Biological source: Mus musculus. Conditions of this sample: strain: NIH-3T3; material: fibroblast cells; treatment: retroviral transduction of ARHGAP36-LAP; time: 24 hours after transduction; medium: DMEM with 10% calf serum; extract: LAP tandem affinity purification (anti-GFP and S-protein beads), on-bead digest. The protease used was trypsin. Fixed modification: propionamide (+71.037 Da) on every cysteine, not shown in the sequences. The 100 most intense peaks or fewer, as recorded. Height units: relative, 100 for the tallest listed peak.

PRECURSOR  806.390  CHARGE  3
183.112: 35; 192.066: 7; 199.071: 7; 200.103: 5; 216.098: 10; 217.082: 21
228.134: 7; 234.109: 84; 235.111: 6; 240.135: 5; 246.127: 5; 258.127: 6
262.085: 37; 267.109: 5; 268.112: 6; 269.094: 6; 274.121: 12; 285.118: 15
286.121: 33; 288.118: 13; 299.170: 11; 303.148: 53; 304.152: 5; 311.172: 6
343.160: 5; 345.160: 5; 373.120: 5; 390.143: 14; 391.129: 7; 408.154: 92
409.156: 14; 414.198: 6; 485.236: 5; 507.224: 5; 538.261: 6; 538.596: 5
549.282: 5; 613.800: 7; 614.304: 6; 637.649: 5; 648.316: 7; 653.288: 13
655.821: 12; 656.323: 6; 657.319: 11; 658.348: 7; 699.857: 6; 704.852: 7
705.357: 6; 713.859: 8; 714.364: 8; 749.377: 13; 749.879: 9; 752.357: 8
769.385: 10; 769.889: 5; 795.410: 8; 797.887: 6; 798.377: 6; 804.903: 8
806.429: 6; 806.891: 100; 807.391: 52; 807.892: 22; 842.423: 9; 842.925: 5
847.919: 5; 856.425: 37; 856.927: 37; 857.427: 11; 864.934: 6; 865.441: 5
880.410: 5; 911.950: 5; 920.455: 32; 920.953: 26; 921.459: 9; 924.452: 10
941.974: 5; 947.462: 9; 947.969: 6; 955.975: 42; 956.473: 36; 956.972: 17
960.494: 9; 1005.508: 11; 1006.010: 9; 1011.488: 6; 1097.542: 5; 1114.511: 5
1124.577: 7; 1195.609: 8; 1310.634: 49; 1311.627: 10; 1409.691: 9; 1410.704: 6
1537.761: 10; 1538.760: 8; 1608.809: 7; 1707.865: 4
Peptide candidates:
1. CKPVNTFVHESLADVQAVCSQ (99%)
Molecular formula: C103H165N29O34S2
Calculated monoisotopic mass: 2416.1515 Da
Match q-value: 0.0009
Measured neutral mass: 2416.148 Da
Specificity: one end was not made by the enzyme
Stretches of unproven order: C1-K2, P3-T6, F7-V8, D14-V15, S20-Q21
Explained peaks:
200.10: internal QA
216.10: y2-18
217.08: y2-17
228.13: internal VQ
234.11: y2
235.11: y2 M+1
246.13: internal VC-28
262.09: internal CS
267.11: internal HE
274.12: internal VC
286.12: b2-17
299.17: internal VQA
303.15: b2
304.15: b2 M+1
311.17: internal PVN
343.16: internal DVQ
345.16: internal AVC
390.14: y3-18
391.13: y3-17
408.15: y3
409.16: y3 M+1
414.20: internal ADVQ
507.22: y4
549.28: b9(2+)
613.80: b10(2+)
614.30: b10(2+) M+1
648.32: b11-18(2+)
657.32: b11(2+)
704.85: b12-18(2+)
705.36: b12-18(2+) M+1
713.86: b12(2+)
714.36: b6
749.38: b13(2+)
749.88: b13(2+) M+1
797.89: b14-18(2+)
798.38: b14-17(2+)
847.92: b15-17(2+)
856.43: b15(2+)
856.93: b15(2+) M+1
857.43: b15(2+) M+2
911.95: b16-17(2+)
920.46: b16(2+)
920.95: b16(2+) M+1
921.46: b16(2+) M+2
947.46: b17-17(2+)
947.97: b17-17(2+) M+1
955.98: b17(2+)
956.47: b17(2+) M+1
956.97: b17(2+) M+2
960.49: b8
1005.51: b18(2+)
1006.01: b18(2+) M+1
1097.54: b9
1409.69: b12-17
1410.70: b12-17 M+1